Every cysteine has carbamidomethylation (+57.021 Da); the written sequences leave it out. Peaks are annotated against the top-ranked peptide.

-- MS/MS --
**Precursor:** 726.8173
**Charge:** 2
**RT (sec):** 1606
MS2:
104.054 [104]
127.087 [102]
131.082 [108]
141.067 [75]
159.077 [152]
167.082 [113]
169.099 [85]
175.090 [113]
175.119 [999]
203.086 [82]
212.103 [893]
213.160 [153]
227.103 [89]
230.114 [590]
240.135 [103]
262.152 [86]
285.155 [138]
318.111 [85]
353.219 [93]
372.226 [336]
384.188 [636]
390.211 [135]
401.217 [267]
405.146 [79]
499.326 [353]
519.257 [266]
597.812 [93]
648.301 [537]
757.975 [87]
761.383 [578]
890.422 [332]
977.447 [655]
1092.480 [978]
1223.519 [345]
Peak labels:
104.054: Imm-M
131.082: a(2)
141.067: b(2)-H2O
159.077: b(2)
175.090: internal-AM-CO
175.119: y(1)
203.086: internal-AM
212.103: b(3)-H2O
230.114: b(3)
262.152: y(2)
318.111: internal-AMD
390.211: y(3)
405.146: internal-SAMD
519.257: y(4)
648.301: y(5)
761.383: y(6)
890.422: y(7)
977.447: y(8)
1092.480: y(9)
1223.519: y(10)
Proposed peptides:
  ASAMDSELEEQSR - almost certain
Precursor error: +0.1 ppm; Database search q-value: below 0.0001; Taxon: Myxococcus xanthus; Neutral mass: 1451.620 Da; Residues whose order the peaks leave open: A1-S2

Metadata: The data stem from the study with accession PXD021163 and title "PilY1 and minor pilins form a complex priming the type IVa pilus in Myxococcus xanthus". In terms of species, the sample is from Myxococcus xanthus DK 1622. Experimental condition: strain: DK1622 derivative. Protease for the digest: trypsin. Instrument used: Q Exactive.